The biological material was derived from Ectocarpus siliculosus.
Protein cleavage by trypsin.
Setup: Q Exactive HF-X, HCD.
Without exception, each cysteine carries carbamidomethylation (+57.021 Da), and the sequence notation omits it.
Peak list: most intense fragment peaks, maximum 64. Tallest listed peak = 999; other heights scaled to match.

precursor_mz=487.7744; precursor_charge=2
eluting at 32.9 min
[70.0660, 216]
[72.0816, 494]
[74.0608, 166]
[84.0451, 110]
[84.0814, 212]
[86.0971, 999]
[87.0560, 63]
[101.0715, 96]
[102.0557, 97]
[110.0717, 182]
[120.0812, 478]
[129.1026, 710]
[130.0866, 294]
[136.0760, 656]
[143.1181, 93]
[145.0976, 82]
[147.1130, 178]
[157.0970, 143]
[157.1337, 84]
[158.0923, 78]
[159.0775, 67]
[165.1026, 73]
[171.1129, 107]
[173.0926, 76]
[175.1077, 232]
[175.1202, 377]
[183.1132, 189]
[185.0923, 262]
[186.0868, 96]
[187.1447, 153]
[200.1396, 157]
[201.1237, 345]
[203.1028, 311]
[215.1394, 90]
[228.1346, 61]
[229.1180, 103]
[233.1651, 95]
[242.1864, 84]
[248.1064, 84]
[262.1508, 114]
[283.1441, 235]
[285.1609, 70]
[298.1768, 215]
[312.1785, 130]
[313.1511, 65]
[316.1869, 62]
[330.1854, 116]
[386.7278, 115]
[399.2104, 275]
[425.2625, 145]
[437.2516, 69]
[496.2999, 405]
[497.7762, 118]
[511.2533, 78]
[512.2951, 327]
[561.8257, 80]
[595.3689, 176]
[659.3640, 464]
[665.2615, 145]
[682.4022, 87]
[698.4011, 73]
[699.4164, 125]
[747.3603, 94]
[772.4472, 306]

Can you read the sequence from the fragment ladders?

The 2+ precursor at m/z 487.7744 corresponds to a neutral mass of 973.534 Da.

The y series is read from the C-terminus and starts from water plus a proton (19.018):
y1 175.1202: +156.1024 = R
y2 262.1508: +87.0306 = S
y3 399.2104: +137.0596 = H
y4 512.2951: +113.0847 = L/I
y5 659.3640: +147.0689 = F
y6 772.4472: +113.0832 = L/I
Interval from the last y ion to the full peptide (MH+): 202.09 = a gap consistent with A + M, or T + T

Reading the b ions from the N-terminus, with a proton (1.007) as the start:
b2 203.1028: +202.0955 = a gap consistent with A + M, or T + T
b3 316.1869: +113.0841 = L/I

Putting the steps together: (202.0955 Da)LFLHSR. This is not a full sequence. L stands for leucine or isoleucine, which have the same mass.

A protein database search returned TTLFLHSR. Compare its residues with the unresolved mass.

202.0955: TT, 202.095 by calculation
Total: 973.535 Da calculated, 973.534 Da from the precursor.

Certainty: 99%
Labelled peaks:
74.0608	a1+
86.0971	immonium L/I
110.0717	immonium H
120.0812	immonium F
158.0923	y1-NH3+
175.1077	a2+
175.1202	y1+
185.0923	b2-H2O+
187.1447	internal-TL-CO
203.1028	b2+
215.1394	internal-TL
262.1508	y2+
298.1768	b3-H2O+
316.1869	b3+
330.1854	y5++
386.7278	y6++
399.2104	y3+
437.2516	y7++
512.2951	y4+
659.3640	y5+
772.4472	y6+
Further peaks fit a co-eluting peptide: EVLKPNTSVALHR (3+), giving b2+ 229.1180, y2+ 312.1785, y3+ 425.2625, y4+ 496.2999, y5+ 595.3689, y6+ 682.4022